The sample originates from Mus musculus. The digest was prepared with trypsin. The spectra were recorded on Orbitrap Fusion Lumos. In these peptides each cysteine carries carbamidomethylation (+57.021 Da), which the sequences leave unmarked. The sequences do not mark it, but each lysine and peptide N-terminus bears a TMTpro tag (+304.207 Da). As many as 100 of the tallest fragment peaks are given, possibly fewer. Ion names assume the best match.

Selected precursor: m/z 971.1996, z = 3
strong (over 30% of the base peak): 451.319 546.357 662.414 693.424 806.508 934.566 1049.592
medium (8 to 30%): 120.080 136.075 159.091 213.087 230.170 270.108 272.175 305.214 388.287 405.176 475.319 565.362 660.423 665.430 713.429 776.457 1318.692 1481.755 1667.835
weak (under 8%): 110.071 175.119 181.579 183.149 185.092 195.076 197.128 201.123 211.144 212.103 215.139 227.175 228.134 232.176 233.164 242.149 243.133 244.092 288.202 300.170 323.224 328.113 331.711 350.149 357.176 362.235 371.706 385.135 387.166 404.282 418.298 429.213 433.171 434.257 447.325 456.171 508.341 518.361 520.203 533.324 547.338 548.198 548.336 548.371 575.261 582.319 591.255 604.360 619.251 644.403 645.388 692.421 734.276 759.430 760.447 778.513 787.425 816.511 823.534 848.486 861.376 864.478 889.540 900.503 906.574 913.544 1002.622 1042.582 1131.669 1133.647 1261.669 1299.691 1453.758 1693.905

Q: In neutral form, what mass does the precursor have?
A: First m/z − 1.00728, then × 3: 2910.577 Da.

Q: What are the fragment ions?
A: y1 +K at 451.319; y2 +N at 565.362; y3 +P at 662.414; y3(2+) at 331.711; y4 +N at 776.457; y5 +L at 889.540; y6 +I at 1002.622; y7 +E at 1131.669; b1 +G at 362.235; b2 +L at 475.319; b3 +A at 546.357; b4 +F at 693.424; b5 +I at 806.508; b6 +Q at 934.566; b7 +D at 1049.592; b9 +PD at 1261.669; b10 +G at 1318.692; b11 +Y at 1481.755; b12 +W at 1667.835; y2-17 at 548.336; y3-18 at 644.403; y3-17 at 645.388; y4-17 at 759.430; a2 at 447.325; a3 at 518.361; a4 at 665.430; a5 at 778.513; a6 at 906.574; a11 at 1453.758; DP-28 internal at 185.092; NP internal at 212.103; DP internal at 213.087; IE-28 internal at 215.139; IL internal at 227.175; LN internal at 228.134; IQ internal at 242.149; IE internal at 243.133; QD internal at 244.092; PDG internal at 270.108; WI-28 internal at 272.175; WI internal at 300.170; DPD internal at 328.113; YW internal at 350.149; IQD internal at 357.176; DPDG internal at 385.135; WIE internal at 429.213; PDGY internal at 433.171; QDPD internal at 456.171; PDGYW internal at 619.251; Imm-F at 120.080; Imm-Y at 136.075; Imm-W at 159.091; tag ion at 305.214

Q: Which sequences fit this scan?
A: GLAFIQDPDGYWIEILNPNK [confident]